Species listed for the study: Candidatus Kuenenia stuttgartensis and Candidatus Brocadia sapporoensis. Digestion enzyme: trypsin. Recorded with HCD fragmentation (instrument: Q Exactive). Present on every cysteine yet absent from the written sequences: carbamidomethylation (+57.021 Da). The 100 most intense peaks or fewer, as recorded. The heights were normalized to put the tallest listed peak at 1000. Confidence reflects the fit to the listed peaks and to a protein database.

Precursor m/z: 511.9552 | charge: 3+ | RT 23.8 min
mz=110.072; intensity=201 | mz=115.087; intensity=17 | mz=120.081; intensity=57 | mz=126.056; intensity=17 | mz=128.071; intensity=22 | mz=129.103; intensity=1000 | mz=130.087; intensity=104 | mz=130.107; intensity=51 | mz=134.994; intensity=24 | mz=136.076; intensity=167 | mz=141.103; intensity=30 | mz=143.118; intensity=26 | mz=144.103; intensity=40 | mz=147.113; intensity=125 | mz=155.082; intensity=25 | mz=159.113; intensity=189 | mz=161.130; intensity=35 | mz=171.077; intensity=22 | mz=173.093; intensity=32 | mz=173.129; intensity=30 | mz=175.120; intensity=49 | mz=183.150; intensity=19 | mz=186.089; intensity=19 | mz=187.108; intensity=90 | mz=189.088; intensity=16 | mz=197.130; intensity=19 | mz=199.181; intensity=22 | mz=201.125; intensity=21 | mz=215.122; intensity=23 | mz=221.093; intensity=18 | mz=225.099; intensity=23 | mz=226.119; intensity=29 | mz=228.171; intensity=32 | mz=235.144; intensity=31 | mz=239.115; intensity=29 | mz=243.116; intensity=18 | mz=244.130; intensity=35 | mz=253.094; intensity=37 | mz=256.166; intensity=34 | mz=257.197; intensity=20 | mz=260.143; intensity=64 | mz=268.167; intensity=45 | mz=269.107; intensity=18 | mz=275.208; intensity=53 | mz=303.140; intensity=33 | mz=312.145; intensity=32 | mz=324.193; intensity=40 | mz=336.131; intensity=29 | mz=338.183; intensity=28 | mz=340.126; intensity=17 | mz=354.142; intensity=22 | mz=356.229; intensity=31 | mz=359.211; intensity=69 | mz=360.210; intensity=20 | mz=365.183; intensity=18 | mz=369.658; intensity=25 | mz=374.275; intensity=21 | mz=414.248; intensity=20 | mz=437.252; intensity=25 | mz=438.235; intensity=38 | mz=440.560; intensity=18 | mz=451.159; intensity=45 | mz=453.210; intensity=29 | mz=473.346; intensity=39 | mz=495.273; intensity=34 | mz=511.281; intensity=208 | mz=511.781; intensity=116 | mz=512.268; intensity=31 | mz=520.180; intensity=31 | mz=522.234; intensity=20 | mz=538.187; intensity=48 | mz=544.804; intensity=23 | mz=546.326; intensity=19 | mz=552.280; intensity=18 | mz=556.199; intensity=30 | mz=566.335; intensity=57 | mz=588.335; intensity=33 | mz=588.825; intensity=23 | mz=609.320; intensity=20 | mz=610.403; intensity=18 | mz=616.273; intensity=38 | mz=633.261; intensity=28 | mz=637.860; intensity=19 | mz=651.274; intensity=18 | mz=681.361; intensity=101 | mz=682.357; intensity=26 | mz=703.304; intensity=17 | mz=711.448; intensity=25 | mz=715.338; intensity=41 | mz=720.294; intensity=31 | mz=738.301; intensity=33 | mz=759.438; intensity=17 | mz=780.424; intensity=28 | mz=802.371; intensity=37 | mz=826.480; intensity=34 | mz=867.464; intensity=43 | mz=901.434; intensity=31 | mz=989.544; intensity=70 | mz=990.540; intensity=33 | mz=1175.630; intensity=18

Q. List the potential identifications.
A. MKVSVYDTHVVKK
How sure: 99%

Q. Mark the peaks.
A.
  147.113 y1
  275.208 y2
  374.275 y3
  473.346 y4
  610.403 y5
  711.448 y6
  356.229 y6(2+)
  826.480 y7
  989.544 y8
  495.273 y8(2+)
  544.804 y9(2+)
  1175.630 y10
  637.860 y11(2+)
  260.143 b2
  359.211 b3
  129.103 y1-18
  130.087 y1-17
  257.197 y2-18
  243.116 b2-17
  336.131 DTH-18 internal
  338.183 THV internal
  354.142 DTH internal
  437.252 THVV internal
  453.210 DTHV internal
  110.072 immonium H
  136.076 immonium Y
  130.107 y1-18 13C
  990.540 y8 13C

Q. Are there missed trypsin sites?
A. The missed-cleavage count is 2, with no cut after K2 and K12.